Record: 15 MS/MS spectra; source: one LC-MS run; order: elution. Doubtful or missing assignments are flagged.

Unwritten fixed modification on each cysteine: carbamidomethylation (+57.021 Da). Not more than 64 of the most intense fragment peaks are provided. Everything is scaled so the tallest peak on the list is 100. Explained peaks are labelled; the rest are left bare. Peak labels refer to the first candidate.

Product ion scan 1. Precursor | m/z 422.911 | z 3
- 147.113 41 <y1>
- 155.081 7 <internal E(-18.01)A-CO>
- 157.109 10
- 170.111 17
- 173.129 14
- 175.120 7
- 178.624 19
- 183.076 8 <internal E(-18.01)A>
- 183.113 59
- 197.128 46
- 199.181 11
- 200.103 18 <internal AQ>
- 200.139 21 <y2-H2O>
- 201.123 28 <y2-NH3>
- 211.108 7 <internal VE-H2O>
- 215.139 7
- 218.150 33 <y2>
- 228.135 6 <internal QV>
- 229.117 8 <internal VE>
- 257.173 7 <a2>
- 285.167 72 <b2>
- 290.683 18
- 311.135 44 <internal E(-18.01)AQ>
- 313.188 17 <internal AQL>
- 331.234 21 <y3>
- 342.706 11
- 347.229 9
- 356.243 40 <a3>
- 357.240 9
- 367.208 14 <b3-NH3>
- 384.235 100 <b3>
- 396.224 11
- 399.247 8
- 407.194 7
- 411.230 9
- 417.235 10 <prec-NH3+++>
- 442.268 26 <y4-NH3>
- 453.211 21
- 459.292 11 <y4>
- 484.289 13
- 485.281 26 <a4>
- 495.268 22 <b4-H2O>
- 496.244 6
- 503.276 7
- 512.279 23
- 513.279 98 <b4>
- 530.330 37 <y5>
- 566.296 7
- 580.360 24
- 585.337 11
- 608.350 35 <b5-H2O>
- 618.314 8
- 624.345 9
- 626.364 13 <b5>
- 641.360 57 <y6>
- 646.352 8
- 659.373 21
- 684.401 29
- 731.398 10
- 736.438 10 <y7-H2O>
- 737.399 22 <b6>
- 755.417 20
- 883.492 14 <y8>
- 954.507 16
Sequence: RQVELE(-18.01)AQLAK
Confidence in the match: leaning
Precursor neutral mass: 1265.711 Da

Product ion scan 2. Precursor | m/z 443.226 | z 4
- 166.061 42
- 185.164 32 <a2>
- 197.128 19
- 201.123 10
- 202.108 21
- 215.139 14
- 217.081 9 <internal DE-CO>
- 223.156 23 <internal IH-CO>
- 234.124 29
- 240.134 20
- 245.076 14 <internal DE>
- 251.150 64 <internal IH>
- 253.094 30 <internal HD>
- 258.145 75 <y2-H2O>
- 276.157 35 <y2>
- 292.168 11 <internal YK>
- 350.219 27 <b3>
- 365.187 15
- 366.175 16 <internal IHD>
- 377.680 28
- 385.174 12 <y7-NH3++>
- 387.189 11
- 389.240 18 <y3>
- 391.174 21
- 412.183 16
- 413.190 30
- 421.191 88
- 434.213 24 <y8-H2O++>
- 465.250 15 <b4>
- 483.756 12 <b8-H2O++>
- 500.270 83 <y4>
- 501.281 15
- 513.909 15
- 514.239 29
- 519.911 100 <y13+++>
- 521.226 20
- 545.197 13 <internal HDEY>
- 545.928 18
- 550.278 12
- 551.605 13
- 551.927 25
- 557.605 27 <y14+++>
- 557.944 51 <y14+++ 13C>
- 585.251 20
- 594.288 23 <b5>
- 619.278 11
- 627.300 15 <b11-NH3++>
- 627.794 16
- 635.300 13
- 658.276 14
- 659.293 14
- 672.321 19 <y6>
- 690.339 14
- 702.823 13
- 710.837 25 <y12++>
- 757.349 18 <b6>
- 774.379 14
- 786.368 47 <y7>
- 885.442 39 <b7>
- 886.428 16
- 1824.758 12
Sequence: VIHDEYKVNGDE(-18.01)LEK
Confidence in the match: tentative
Competing matches: VIHDEYKVNGD(-18.01)ELEK (doubtful)
These differ only in where the modification sits.
Precursor neutral mass: 1768.875 Da

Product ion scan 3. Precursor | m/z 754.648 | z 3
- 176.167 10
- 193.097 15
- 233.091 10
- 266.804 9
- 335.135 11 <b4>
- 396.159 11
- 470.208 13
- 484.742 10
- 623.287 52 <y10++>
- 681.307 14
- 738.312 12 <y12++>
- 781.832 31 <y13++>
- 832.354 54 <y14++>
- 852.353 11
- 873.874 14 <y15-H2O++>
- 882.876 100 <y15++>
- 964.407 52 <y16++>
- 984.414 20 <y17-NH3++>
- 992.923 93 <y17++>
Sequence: GGYGYTTSDDYN(+0.98)RGNTNYSR
Confidence in the match: doubtful
Competing matches: GGYGYTTSDDYNRGNTN(+0.98)YSR (doubtful); GGYGYTTSDDYNRGN(+0.98)TNYSR (doubtful)
These differ only in where the modification sits.
Precursor neutral mass: 2260.922 Da

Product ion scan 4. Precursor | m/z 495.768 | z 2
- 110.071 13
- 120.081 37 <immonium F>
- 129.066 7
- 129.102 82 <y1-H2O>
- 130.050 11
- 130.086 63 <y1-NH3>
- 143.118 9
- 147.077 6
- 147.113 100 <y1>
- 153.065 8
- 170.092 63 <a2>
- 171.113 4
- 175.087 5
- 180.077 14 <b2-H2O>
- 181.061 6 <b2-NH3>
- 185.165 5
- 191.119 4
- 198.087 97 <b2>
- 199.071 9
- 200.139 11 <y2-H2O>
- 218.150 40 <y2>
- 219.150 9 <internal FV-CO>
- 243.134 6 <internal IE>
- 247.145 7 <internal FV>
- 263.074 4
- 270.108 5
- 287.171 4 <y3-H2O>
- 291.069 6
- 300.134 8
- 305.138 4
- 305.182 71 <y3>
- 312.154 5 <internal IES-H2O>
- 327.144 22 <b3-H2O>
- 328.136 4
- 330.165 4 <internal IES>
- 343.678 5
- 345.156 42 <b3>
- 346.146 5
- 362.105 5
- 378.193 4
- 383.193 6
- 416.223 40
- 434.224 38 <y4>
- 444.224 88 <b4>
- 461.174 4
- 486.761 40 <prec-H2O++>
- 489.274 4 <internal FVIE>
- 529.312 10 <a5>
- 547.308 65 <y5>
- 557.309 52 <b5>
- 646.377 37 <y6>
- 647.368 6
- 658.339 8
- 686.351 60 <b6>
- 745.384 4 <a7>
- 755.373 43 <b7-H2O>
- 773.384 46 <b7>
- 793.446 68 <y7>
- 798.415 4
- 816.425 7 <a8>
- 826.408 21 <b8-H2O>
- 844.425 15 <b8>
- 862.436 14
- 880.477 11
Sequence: QS(-18.01)FVIESAK
Confidence in the match: leaning
Precursor neutral mass: 989.521 Da

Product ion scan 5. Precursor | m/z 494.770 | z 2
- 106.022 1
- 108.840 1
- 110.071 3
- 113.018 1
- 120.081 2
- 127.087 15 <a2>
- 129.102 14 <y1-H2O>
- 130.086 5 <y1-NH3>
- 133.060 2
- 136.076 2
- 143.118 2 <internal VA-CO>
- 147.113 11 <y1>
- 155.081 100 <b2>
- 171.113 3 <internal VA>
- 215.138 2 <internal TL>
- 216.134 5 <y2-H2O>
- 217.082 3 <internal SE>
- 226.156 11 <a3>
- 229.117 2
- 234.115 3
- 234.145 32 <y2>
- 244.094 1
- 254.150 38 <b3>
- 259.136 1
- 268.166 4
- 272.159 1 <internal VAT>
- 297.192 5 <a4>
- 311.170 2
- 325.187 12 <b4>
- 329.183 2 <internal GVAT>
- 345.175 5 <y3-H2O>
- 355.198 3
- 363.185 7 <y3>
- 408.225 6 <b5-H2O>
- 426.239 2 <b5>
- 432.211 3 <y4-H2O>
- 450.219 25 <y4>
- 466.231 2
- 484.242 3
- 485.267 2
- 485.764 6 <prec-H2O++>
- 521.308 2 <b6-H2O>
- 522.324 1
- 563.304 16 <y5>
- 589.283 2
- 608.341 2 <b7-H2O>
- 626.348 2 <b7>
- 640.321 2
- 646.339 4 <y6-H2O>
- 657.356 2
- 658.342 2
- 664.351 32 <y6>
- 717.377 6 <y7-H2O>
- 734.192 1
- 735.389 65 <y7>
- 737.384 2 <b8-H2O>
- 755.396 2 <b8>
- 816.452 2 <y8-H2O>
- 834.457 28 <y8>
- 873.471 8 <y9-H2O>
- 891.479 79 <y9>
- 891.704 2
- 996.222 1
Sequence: PGVATLSESK
Confidence in the match: confident
Intensity explained: 92% | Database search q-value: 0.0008 | Precursor neutral mass: 987.525 Da

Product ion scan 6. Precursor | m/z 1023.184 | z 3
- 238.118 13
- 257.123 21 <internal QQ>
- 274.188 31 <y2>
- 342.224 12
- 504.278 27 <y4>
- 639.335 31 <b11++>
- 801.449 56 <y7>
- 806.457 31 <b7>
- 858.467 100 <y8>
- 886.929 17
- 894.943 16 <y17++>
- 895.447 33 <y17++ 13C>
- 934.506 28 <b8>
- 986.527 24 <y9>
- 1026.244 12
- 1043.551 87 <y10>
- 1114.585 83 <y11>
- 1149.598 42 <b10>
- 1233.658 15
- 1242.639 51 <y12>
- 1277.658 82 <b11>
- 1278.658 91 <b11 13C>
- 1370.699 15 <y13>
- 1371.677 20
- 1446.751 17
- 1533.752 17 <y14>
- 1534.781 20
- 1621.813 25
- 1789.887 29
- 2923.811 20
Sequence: ITNLQHVQSQQPASYQQAGQGPSLTEVR isolated at M+2
Confidence in the match: fairly confident
Intensity explained: 81% | Precursor neutral mass: 3066.530 Da (M+2 peak)

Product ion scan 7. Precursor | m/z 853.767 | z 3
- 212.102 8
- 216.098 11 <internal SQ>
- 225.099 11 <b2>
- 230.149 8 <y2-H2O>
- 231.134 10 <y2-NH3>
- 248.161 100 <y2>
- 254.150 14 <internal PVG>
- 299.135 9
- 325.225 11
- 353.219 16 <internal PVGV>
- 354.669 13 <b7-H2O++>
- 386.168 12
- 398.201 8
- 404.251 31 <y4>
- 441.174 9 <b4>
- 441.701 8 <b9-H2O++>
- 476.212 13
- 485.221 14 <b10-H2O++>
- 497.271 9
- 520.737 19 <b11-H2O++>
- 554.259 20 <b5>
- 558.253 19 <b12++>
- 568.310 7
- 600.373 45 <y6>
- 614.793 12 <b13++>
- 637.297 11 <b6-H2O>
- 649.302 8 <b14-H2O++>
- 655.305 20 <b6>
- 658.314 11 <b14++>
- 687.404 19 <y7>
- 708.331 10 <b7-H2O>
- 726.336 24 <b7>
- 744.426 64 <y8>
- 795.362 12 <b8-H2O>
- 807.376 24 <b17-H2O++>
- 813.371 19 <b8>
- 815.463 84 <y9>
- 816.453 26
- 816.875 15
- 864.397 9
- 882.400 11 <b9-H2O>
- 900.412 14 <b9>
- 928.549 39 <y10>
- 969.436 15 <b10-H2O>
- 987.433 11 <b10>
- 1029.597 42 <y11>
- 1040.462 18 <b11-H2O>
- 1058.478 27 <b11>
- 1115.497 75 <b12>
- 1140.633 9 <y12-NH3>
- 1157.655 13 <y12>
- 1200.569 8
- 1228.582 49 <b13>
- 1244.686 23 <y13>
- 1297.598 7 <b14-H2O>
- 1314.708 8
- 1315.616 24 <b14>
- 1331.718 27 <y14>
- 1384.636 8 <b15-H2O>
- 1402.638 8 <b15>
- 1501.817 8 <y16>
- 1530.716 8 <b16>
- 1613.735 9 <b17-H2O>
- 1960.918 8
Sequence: HSTDLTASSSAGLSSQTIAGSPVGVKT
Confidence in the match: confident
Intensity explained: 88% | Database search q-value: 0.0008 | Precursor neutral mass: 2558.279 Da

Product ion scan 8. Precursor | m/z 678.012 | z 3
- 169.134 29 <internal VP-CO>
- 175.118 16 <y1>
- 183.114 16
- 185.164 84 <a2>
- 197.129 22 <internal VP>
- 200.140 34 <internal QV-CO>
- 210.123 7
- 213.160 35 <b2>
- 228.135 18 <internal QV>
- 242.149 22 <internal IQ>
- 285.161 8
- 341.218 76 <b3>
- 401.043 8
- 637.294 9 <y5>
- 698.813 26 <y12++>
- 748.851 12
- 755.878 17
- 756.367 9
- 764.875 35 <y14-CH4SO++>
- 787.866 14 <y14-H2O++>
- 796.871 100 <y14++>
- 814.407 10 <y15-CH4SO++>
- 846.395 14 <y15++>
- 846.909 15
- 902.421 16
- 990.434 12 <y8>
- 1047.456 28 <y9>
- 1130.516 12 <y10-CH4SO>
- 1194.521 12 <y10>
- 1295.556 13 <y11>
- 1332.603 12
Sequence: VIQVPVTTFGHTDM(+15.99)ESVR
Confidence in the match: confident
Intensity explained: 84% | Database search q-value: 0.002 | Precursor neutral mass: 2031.014 Da

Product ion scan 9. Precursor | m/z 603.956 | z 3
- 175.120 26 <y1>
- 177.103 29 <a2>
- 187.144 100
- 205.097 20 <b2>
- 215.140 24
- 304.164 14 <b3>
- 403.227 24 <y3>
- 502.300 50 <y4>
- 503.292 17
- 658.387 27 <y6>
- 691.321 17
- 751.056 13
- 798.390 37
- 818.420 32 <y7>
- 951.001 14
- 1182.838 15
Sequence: GFVEEAATGECGVVLDR isolated at M+1
Confidence in the match: fairly confident
Intensity explained: 48% | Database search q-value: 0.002 | Precursor neutral mass: 1808.846 Da (M+1 peak)

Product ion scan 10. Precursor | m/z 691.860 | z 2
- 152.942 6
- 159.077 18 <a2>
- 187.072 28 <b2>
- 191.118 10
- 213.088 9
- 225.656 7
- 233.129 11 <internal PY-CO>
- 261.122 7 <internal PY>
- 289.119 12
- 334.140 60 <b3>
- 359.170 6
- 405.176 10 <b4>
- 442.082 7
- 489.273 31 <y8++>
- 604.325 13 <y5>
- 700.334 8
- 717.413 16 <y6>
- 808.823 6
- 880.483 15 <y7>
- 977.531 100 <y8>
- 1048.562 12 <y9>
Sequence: GEFAPYLDQTIK isolated at M+1
Confidence in the match: fairly confident
Intensity explained: 82% | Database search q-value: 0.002 | Precursor neutral mass: 1381.705 Da (M+1 peak)

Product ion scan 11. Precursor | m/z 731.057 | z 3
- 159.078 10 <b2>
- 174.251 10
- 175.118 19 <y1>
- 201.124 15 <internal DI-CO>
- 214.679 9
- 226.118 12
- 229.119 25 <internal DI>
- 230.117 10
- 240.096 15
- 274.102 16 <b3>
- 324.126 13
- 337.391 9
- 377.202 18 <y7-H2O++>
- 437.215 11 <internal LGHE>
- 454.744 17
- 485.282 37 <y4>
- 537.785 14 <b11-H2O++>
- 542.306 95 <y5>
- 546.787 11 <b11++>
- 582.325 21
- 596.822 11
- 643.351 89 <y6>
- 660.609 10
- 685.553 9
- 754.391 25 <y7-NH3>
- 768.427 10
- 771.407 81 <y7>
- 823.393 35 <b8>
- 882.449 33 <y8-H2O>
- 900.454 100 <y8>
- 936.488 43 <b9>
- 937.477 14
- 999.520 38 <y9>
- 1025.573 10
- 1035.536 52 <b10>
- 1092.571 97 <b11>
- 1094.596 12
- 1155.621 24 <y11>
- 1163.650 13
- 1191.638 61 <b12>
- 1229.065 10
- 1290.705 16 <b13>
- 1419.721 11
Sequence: TGDILGHELVGVVEQTGPNVR isolated at M+1
Confidence in the match: confident
Intensity explained: 81% | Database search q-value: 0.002 | Precursor neutral mass: 2190.149 Da (M+1 peak)

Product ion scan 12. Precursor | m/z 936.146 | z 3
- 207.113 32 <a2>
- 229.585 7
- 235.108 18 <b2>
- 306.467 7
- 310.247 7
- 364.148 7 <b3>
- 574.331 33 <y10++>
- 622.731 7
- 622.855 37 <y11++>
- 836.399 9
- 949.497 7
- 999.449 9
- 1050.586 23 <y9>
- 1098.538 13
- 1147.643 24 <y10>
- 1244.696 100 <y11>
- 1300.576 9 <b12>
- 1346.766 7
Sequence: AYETPAAYYQAAYVPPPVITIHQN(+0.98)K
Confidence in the match: leaning
Competing matches: AYETPAAYYQAAYVPPPVITIHQ(+0.98)NK (doubtful)
These differ only in where the modification sits.
Precursor neutral mass: 2805.416 Da

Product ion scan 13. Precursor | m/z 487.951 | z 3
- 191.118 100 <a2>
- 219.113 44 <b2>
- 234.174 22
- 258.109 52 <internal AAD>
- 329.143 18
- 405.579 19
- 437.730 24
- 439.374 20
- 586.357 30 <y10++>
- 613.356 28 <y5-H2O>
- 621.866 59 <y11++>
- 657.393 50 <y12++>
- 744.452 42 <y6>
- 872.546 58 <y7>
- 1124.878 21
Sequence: FAADAIKLEELLK isolated at M+1
Confidence in the match: fairly confident
Intensity explained: 79% | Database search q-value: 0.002 | Precursor neutral mass: 1460.831 Da (M+1 peak)

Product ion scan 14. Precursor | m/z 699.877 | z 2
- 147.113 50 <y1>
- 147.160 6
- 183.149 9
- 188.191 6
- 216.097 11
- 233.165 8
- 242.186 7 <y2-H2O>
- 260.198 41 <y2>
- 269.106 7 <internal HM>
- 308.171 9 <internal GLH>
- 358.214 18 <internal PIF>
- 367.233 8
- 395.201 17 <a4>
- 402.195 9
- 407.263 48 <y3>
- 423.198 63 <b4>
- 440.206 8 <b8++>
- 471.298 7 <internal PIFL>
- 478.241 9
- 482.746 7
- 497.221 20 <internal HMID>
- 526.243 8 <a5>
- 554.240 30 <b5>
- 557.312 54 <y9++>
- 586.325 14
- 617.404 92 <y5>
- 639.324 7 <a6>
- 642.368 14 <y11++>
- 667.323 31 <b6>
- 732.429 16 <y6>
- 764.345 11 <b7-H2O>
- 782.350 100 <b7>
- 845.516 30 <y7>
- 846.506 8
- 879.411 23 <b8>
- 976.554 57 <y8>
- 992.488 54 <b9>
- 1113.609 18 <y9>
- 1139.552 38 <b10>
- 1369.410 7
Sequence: DGLHMIDPIFLK
Confidence in the match: confident
Intensity explained: 90% | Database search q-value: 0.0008 | Precursor neutral mass: 1397.739 Da

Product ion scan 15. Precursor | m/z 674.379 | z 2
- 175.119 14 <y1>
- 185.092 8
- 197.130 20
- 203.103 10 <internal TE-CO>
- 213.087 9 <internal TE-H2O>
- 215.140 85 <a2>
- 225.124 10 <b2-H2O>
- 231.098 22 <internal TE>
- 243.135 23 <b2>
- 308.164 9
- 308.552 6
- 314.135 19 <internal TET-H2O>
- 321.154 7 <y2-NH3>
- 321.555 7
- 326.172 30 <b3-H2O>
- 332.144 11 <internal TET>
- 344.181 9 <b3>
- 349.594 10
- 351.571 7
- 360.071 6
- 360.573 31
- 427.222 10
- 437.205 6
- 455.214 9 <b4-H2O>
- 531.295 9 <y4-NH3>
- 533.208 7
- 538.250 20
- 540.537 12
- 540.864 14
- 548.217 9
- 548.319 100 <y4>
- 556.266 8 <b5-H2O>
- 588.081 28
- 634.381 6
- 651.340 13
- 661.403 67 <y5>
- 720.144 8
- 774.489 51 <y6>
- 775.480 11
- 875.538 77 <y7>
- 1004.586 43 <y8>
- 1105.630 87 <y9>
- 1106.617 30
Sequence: EITETLLPLYR
Confidence in the match: confident
Intensity explained: 72% | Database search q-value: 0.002 | Precursor neutral mass: 1346.743 Da

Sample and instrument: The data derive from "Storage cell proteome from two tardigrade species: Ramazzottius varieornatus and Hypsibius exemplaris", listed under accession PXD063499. The study covers Ramazzottius varieornatus and Hypsibius exemplaris. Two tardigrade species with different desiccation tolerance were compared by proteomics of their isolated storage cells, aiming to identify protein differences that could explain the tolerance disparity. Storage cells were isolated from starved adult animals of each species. Storage cells from 100 starved adults per replicate isolated in HBSS, filtered (35 µm), processed with iST kit (lysis, trypsin digestion); nanoLC C18 120 min gradient, Orbitrap Exploris 480 with FAIMS (CV -45/-60), DDA HCD. Sample conditions: material: storage cells; treatment: starved 48 h. The peptides result from digestion with trypsin. Which instrument and fragmentation? Orbitrap Exploris 480 and HCD.